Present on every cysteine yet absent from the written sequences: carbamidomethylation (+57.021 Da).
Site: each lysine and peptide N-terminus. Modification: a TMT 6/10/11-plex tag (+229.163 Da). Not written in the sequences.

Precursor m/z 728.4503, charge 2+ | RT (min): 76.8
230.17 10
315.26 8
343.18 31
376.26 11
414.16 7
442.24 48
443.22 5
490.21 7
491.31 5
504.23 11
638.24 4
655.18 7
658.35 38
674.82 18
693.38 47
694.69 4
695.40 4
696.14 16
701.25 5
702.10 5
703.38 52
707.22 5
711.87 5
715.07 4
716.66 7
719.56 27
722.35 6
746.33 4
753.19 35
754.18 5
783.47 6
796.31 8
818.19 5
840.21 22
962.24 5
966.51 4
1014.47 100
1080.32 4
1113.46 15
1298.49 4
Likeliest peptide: LVPVDNVNK [high, 99%]
Chemical formula: C60[13C]8H116N14[15N]2O18
Calculated mass: 1454.8863 Da
Matched intensity: 59%
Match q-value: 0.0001
Source protein: Plexin-A3 (Plxna3, P70208)
Location: 91-99
Species: Mus musculus
Observed mass: 1454.886 Da
Matched peaks:
1014.47 y7+
703.38 y4+
442.24 b2+
753.19 b5+
343.18 b1+
719.56 prec-H2O++
1113.46 y8+
376.26 y1+
315.26 a1+
490.21 y2+
414.16 a2+
754.18 b5+ iso1
443.22 b2+ iso1
638.24 b4+
966.51 b7+

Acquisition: In terms of species, the sample is from Mus musculus. Peptides were produced with trypsin as the protease. Ion dissociation was performed by CID. Fragment tolerance: 0.5 m/z.